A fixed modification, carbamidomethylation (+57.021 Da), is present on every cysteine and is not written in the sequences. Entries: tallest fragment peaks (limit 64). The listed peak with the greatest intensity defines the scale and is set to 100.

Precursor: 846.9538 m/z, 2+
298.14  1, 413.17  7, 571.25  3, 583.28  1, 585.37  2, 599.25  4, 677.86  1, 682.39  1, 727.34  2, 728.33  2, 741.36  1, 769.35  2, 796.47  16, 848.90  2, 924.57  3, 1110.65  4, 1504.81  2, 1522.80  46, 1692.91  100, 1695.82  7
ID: AVPAEDWKPNPVLTR (90%)
Modified residues: none
Elemental formula: C77H121N21O22
Monoisotopic mass: 1691.8995 Da
Precursor error: -3.8 ppm
Matched intensity: 93%
Bonds covered: 6 of 14
Species: Caulobacter vibrioides
Order taken from the database: A1-V2, P3-A4, E5-D6, P9-N10, P11-R15
Labelled peaks: 413.17 int. PAED, 583.28 b6+, 585.37 y5+, 599.25 int. PAEDW, 677.86 y11++, 682.39 y6-NH3+, 727.34 int. PAEDWK, 741.36 a7+, 769.35 b7+, 796.47 y7+, 924.57 y8+, 1110.65 y9+, 1504.81 y13-H2O+, 1522.80 y13+, 1692.91 precursor+

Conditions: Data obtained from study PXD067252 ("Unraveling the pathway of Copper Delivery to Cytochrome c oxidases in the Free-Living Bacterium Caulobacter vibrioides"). The sample under study is from Caulobacter vibrioides NA1000. Proteolysis was carried out with trypsin. MS/MS acquired on timsTOF Pro.